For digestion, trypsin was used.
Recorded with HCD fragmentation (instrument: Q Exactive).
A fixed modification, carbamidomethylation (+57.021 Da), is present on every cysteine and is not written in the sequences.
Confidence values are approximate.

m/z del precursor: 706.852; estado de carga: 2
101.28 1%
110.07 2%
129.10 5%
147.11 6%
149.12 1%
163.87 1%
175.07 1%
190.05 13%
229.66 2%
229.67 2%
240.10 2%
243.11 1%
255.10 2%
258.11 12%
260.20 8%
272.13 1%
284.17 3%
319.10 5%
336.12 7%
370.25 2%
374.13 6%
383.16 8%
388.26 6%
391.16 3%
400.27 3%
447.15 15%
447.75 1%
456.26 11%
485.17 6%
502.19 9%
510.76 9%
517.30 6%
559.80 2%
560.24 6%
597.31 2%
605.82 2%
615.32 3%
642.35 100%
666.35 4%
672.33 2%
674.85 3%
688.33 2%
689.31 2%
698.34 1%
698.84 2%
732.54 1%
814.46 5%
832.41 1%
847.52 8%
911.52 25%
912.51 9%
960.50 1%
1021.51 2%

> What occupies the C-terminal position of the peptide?
K = lysine.

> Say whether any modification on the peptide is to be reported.
Yes, this peptide carries oxidation on M9.

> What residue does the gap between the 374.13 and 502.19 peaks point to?
The gap is 128.06, which matches glutamine (Q), residue mass 128.06.

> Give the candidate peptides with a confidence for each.
DSGNQPPAM[+15.9949]VPRK
Conf.: 0.99

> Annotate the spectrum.
mz,ion
911.52,y8
456.26,y8^2
502.19,b5
847.52,y8-CH4SO
147.11,y1
374.13,b4
485.17,b5-NH3
129.10,y1-H2O
814.46,y7
674.85,prec-CH4SO^2
400.27,y3
698.84,prec-NH3^2 M+1
605.82,y11^2
597.31,y11-NH3^2
698.34,prec-NH3^2
447.75,y8-NH3^2
175.07,a2

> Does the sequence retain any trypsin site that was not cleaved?
1; cleavage was missed after R12.